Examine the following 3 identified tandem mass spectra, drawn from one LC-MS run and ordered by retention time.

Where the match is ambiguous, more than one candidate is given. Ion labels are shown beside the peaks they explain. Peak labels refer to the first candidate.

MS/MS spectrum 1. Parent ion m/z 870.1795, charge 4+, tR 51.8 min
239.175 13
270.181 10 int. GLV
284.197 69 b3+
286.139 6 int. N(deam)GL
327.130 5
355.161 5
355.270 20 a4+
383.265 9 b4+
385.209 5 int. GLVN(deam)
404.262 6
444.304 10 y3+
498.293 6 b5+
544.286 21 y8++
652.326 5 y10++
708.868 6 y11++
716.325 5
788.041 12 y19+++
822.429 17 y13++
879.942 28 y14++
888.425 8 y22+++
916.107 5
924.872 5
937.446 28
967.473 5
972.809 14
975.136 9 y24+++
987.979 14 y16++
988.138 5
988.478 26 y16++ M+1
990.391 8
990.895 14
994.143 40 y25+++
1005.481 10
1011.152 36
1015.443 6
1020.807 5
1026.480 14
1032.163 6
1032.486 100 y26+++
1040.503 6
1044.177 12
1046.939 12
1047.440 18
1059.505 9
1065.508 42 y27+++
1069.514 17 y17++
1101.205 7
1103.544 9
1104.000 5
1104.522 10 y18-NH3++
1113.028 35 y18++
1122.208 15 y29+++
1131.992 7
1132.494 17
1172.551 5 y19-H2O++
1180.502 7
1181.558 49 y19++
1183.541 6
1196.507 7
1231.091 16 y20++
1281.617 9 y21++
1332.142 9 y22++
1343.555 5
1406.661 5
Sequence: LGLVN(deam)GLM(ox)TTVHSYTN(deam)DQVLTDVYHEDLRR, probability 0.98
Monoisotopic mass: 3476.6882 Da; Error: +0.2 ppm; Explained intensity: 66%; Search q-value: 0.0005; Order not shown by the fragments: G2-L3, L7-M8, T15-N16, Q18-V19, T21-D22, V23-D27, L28-R30

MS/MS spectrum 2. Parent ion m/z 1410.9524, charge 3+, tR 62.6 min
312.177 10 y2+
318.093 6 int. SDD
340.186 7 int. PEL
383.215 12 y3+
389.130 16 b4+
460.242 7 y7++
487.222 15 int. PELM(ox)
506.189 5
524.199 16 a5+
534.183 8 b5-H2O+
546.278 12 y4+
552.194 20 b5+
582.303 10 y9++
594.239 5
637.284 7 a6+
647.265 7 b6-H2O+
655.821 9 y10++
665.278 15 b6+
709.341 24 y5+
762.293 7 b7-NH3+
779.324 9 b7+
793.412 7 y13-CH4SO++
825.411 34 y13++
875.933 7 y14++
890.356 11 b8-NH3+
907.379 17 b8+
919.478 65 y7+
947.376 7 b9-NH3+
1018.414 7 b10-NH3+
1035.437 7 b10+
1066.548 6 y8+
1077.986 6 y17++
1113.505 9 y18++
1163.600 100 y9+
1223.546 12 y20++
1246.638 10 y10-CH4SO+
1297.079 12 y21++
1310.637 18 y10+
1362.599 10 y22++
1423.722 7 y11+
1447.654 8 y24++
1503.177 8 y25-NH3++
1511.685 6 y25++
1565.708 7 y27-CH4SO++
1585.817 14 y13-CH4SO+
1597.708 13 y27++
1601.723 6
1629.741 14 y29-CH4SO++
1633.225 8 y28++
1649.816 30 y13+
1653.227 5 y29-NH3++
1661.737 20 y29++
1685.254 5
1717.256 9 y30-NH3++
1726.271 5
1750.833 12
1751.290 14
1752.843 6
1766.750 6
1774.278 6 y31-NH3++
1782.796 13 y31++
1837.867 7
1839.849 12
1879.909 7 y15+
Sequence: ASDDYLNQGAGDQGLMFGYAC(cam)DETPELM(ox)PFPIYYAHR as its M+2 isotope, probability 0.99
Monoisotopic mass: 4227.8289 Da; Explained intensity: 90%; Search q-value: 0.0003; Order not shown by the fragments: A1-D4, G11-D12, G14-L15, G18-Y19, C21-D22, P25-E26, P31-I32, H36-R37

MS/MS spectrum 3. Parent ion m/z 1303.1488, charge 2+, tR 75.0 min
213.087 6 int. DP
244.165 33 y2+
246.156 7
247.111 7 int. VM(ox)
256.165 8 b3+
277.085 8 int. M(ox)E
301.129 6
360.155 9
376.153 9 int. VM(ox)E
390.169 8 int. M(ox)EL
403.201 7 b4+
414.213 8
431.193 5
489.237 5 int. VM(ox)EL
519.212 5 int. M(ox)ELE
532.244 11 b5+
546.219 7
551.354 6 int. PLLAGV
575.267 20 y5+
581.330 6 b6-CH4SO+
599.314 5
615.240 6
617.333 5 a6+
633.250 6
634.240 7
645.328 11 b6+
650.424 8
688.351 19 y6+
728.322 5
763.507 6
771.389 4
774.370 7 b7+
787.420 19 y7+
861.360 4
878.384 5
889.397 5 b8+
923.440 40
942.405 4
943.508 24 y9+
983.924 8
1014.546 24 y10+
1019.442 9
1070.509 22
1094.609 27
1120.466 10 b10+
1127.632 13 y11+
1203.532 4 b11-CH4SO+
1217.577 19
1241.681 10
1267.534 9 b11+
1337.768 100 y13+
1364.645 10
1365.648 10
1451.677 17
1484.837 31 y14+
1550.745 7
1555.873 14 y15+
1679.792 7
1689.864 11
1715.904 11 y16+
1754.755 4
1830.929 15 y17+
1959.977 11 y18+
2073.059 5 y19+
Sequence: GVVM(ox)ELEDC(cam)AFPLLAGVVITDDPK as its M+1 isotope, probability 0.99
Monoisotopic mass: 2603.2863 Da; Explained intensity: 61%; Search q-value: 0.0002; Order not shown by the fragments: G1-V3, P12-L13, G16-V17, T20-D22, P23-K24

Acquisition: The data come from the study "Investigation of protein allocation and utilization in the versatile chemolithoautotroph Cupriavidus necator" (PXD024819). Sample: Cupriavidus necator H16. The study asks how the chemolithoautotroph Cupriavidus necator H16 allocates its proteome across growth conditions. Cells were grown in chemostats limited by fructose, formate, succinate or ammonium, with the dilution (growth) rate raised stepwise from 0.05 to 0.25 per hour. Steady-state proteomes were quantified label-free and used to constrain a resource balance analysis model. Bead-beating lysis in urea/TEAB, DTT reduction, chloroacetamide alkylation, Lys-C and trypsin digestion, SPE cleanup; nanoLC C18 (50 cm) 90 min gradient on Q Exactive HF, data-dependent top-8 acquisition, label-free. Sample conditions: strain: H16 (DSM 428); genome: GCA_000009285.2; material: whole cells; setting: chemostat steady state; medium: minimal medium, ammonium limitation (fructose carbon source); dilution rate: 0.25 per hour. Protease: trypsin. Acquisition details: instrument Q Exactive HF, fragmentation HCD.